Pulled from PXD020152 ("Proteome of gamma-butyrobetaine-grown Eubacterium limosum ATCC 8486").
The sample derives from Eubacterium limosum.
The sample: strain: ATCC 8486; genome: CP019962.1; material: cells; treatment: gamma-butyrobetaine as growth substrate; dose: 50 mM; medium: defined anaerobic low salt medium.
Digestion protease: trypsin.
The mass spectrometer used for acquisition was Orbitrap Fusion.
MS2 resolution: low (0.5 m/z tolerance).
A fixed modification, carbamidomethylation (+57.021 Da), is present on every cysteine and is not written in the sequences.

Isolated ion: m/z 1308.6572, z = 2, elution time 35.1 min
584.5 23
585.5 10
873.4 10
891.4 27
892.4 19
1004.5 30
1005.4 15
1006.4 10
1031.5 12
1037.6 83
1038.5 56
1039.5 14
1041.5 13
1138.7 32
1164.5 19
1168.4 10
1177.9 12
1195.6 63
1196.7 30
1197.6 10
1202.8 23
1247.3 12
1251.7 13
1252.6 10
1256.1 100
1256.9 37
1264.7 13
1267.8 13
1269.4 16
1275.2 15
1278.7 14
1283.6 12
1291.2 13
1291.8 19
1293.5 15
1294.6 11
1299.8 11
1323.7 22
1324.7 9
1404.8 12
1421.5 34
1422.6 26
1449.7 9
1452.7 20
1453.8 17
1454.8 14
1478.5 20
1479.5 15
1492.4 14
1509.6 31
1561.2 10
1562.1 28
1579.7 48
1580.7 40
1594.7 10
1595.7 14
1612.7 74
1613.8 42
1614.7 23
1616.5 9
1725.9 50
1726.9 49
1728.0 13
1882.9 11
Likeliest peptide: VIFMDEGVICEQGTPQEVILNPK
Match confidence: very likely, 90%
Modified residues: only the fixed ones | Precursor mass error: +0.9 ppm | Share of listed intensity explained: 61% | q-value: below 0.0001 | Measured neutral mass: 2615.300 Da
Fragment ions:
mz,ion
584.5,y5
1037.6,y9
1138.7,y10
1195.6,y11
1323.7,y12
1452.7,y13
1612.7,y14
1725.9,y15
1202.8,y21 2+
891.4,b8
1004.5,b9
1164.5,b10
1293.5,b11
1421.5,b12
1579.7,b14
1594.7,y14-H2O
873.4,b8-H2O
1299.8,parent-H2O 2+
585.5,y5 isotope
892.4,b8 isotope
1005.4,b9 isotope
1038.5,y9 isotope
1196.7,y11 isotope
1294.6,b11 isotope
1324.7,y12 isotope
1422.6,b12 isotope
1453.8,y13 isotope
1580.7,b14 isotope
1613.8,y14 isotope
1726.9,y15 isotope